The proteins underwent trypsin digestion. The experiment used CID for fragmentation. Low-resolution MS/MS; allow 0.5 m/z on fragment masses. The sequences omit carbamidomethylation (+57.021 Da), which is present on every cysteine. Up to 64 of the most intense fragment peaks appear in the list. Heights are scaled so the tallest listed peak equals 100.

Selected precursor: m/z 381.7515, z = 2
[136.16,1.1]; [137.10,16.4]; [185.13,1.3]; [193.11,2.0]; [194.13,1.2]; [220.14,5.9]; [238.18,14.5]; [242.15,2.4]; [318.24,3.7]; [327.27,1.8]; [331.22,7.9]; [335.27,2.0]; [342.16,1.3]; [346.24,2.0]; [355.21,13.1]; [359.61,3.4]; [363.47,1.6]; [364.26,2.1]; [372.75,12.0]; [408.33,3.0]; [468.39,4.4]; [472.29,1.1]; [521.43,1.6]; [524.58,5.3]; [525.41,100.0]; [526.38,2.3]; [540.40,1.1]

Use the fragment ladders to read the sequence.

Since the precursor at m/z 381.7515 has charge 2+, its neutral mass is 761.488 Da.

We read the y series from the C-terminus, starting from water plus a proton (19.018):
y 185.13: +166.11 = an open gap
y 242.15: +57.02 = G
y 355.21: +113.06 = L/I
y 468.39: +113.18 = L/I
y 525.41: +57.02 = G
Spacing between the final y ion and MH+: 237.09 = an open gap

b ions in order from the N-terminus, measured from a proton (1.007):
b 238.18: +237.17 = an open gap
b 408.33: +170.15 = possibly A + V, or G + L/I (order not shown)
b 521.43: +113.10 = L/I
Mass difference, last b ion to MH+ minus H2O: 223.06 = an open gap

From these steps alone: [gap 237.17]GLLG[gap 166.11]. L stands for leucine or isoleucine, which have the same mass.

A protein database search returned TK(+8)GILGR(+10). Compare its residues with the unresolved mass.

Gap 237.17 -> TK(+8) (237.157)
Gap 166.11 -> R(+10) (166.109)
The peptide's calculated mass is 761.488 Da.

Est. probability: 0.99
Peaks accounted for: {"y1 +R(+10)": 185.13, "y2 +G": 242.15, "y3 +L": 355.21, "y4 +I": 468.39, "y5 +G": 525.41, "y6 2+ +K(+8)": 331.22, "b2 +TK(+8)": 238.18, "b4 +GI": 408.33, "b5 +L": 521.43, "b2-H2O": 220.14, "p-H2O 2+": 372.75, "y5 isotope": 526.38}